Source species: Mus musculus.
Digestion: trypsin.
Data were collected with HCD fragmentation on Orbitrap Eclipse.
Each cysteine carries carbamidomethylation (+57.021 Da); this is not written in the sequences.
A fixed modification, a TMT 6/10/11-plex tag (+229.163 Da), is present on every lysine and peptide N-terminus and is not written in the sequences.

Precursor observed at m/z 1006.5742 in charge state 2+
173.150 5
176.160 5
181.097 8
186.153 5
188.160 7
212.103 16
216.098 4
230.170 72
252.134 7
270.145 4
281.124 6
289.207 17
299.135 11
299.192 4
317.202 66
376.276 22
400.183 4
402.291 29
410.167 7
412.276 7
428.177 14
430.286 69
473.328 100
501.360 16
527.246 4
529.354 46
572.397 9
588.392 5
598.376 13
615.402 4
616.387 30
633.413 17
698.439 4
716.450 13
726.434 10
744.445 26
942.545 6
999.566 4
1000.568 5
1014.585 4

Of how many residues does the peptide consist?
15 residues long.

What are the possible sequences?
SLVSQPTAPNSEVPK 0.99

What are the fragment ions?
212.10 int(PN)
216.10 int(SQ)
230.17 tag ion
252.13 int(PTA-H2O)
270.15 int(PTA)
281.12 int(PNS-H2O)
289.21 a1
299.14 int(PNS)
317.20 b1
376.28 y1
402.29 a2
412.28 b2-H2O
428.18 int(PNSE)
430.29 b2
473.33 y2
501.36 a3
527.25 int(PNSEV)
529.35 b3
572.40 y3
588.39 a4
598.38 b4-H2O
616.39 b4
716.45 a5
726.43 b5-H2O
744.45 b5
942.55 b7
999.57 y7
1000.57 y7 isotope

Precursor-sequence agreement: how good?
The calculated m/z is 1006.5751, so the error is -0.8 ppm.

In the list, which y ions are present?
y1, y2, y3 and y7.